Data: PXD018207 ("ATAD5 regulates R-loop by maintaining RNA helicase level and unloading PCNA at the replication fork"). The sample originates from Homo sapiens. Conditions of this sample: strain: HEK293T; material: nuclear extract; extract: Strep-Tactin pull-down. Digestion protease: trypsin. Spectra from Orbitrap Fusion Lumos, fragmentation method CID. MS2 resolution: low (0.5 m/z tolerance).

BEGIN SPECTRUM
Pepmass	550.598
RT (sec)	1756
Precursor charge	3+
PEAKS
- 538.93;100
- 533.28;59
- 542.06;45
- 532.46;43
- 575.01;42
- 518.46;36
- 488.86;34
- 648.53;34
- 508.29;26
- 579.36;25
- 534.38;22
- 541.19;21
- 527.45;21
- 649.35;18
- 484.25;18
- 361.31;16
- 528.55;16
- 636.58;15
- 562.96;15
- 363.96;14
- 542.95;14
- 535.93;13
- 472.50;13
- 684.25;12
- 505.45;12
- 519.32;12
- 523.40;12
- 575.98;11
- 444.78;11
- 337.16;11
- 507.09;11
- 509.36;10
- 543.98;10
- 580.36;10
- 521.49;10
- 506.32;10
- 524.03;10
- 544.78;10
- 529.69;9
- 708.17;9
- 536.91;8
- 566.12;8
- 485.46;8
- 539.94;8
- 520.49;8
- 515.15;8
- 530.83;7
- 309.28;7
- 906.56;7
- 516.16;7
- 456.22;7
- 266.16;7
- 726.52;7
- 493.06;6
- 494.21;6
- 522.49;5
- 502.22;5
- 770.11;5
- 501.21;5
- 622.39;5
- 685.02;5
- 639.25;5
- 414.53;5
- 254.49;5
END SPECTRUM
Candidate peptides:
1. EGPAFHPSTM[+15.9949]AFSVR, very strong, 99%
Modified residues: oxidation on M10; Molecular formula: C73H108N20O22S; Protein's organism: Homo sapiens; Neutral mass: 1648.772 Da
Matched peaks:
266.16	b3-H2O
337.16	b4-H2O
361.31	y3
363.96	y6++
414.53	y7++
484.25	b5-H2O
488.86	y13+++
502.22	b5
508.29	y4
509.36	y4 isotope
527.45	b10-H2O++
562.96	b11-H2O++
575.01	y10++
579.36	y5
580.36	y5 isotope
639.25	b6
648.53	y11++
684.25	y12++
726.52	y6